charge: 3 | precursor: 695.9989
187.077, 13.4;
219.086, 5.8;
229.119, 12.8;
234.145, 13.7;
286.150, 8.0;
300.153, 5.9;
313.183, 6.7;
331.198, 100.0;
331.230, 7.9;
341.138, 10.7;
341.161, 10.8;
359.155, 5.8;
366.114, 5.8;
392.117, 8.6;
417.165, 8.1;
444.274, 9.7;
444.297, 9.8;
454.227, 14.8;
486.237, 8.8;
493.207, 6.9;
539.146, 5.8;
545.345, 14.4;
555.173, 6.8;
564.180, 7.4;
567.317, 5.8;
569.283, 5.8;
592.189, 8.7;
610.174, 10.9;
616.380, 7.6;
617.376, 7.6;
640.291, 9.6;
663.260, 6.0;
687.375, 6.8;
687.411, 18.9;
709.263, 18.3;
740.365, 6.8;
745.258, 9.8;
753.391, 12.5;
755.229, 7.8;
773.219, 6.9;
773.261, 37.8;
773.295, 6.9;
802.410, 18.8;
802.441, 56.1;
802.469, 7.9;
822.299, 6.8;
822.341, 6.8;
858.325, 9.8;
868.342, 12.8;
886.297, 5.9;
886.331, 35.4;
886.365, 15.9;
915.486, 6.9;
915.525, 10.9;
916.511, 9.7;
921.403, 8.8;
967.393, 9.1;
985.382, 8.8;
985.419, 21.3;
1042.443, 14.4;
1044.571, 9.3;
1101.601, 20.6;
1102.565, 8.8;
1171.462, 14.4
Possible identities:
  AM[Oxidation]M[Oxidation]DEYLVGEIDAATIPSK - 0.99
Mods: oxidation on M2 and oxidation on M3; Formula: C89H144N20O33S2; Calculated mass: 2084.9646 Da; Error: +4.9 ppm; Share of listed intensity explained: 66%; Bonds covered: 15 of 18; From protein: Cytochrome b5 (LOC100216924, B4FKH7); Residues: 69-87; Precursor neutral mass: 2084.975 Da; Order not shown by the fragments: A1-M2, D4-E5, S18-K19
Peaks accounted for: 187.077 -> int(GE), 219.086 -> b2, 229.119 -> int(ID), 234.145 -> y2, 313.183 -> y3-H2O, 331.198 -> y3, 359.155 -> int(DAAT), 366.114 -> b3, 392.117 -> int(M[Oxidation]DE), 444.274 -> y4, 539.146 -> int(M[Oxidation]M[Oxidation]DE), 545.345 -> y5, 592.189 -> b5-H2O, 610.174 -> b5, 616.380 -> y6, 687.411 -> y7, 709.263 -> b6-CH4SO, 745.258 -> a6, 755.229 -> b6-H2O, 773.261 -> b6, 802.441 -> y8, 822.341 -> b7-CH4SO, 868.342 -> b7-H2O, 886.331 -> b7, 915.525 -> y9, 921.403 -> b8-CH4SO, 967.393 -> b8-H2O, 985.419 -> b8, 1042.443 -> b9, 1044.571 -> y10, 1101.601 -> y11, 1171.462 -> b10

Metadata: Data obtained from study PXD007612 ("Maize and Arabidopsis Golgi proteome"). Species in the dataset: Arabidopsis thaliana and Zea mays. The study compares the proteomes of ER and Golgi membranes isolated by flotation centrifugation from etiolated maize coleoptiles and young Arabidopsis leaves, focusing on cell wall synthesis enzymes. Maize Golgi membranes were further separated by free-flow electrophoresis into fractions to examine how the proteins are distributed across them. For digestion, trypsin was used. What were the spectra measured on? TripleTOF 5600.